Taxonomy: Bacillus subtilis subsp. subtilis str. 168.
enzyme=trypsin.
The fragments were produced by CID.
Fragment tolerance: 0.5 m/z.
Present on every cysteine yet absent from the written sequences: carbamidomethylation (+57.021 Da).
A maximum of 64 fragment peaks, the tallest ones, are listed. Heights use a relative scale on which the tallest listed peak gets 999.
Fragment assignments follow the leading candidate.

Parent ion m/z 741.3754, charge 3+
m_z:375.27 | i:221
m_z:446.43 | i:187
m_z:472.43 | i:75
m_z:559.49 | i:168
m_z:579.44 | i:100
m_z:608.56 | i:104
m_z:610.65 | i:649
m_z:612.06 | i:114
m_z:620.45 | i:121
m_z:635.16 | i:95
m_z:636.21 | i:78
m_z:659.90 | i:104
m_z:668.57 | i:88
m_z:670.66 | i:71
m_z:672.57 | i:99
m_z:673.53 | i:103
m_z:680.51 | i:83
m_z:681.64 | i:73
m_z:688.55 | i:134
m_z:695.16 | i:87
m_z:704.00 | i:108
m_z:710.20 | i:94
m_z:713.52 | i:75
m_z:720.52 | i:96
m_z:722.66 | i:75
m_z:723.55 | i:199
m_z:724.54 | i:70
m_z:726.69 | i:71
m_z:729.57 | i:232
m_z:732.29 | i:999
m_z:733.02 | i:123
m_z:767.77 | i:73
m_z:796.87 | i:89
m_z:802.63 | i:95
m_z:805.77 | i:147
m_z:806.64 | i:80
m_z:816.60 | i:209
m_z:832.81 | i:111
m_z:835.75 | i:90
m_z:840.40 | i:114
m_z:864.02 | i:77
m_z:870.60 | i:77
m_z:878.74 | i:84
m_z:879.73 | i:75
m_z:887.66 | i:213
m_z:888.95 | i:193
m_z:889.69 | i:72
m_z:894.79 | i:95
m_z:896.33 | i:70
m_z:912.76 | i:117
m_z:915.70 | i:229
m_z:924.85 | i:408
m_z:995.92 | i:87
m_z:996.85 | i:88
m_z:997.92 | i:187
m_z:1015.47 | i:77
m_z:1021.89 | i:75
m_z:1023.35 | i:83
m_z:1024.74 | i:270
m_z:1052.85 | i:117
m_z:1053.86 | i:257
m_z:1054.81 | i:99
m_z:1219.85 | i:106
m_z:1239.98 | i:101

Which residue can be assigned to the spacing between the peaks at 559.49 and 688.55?
Between the peaks lies a gap of 129.06, matching glutamate (E), for which the residue mass is 129.04.

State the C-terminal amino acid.
It is arginine (R).

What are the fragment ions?
- y3 +SLR, 375.27
- y4 +A, 446.43
- y5 +L, 559.49
- y6 +E, 688.55
- y7 +Q, 816.60
- y8 +A, 887.66
- b5, 579.44
- b11^2+, 612.06
- b12^2+ +I, 668.57
- b13^2+ +A, 704.00
- b15^2+ +QE, 832.81
- b16^2+ +L, 888.95
- b17^2+ +A, 924.85
- b19^2+ +SL, 1024.74
- y6-H2O, 670.66
- y8-NH3, 870.60
- b13-H2O^2+, 695.16
- b17-H2O^2+, 915.70

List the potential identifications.
KESFSPSEMQAIAQELASLR, probability 0.99

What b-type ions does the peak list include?
b5, b11, b12, b13, b15, b16, b17 and b19.